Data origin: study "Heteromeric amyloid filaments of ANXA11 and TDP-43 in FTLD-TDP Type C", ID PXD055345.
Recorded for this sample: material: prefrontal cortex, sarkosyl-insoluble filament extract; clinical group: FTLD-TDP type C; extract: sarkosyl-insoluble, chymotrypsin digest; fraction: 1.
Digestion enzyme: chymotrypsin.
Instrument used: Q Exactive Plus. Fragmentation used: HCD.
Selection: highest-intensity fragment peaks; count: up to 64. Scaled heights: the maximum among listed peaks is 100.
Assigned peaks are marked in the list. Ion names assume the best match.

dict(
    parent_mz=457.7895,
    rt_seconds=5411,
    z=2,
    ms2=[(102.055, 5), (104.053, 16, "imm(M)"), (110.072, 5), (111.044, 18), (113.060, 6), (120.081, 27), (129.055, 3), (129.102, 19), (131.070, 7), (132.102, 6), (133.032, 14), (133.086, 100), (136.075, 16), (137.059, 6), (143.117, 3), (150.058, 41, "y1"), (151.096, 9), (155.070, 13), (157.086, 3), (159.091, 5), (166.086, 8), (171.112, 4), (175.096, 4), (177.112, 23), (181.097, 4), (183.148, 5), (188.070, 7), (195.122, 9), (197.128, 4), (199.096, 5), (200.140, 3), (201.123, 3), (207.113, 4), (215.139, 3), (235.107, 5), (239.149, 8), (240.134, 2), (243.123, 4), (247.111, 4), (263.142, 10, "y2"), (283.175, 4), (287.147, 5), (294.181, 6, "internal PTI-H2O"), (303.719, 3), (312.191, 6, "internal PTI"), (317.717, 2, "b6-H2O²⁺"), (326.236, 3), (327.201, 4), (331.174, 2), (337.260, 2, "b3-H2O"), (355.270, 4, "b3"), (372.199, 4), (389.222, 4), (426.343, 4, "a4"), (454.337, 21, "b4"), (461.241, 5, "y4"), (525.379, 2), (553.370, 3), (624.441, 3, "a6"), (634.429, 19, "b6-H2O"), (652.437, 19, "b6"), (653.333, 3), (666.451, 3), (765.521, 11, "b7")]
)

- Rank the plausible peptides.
  KLIVPTIM
Est. probability: 0.99

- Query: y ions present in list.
  y1, y2 and y4.

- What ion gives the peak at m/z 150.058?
  What appears at m/z 150.058 is y1, namely the last residue (M), charge 1+.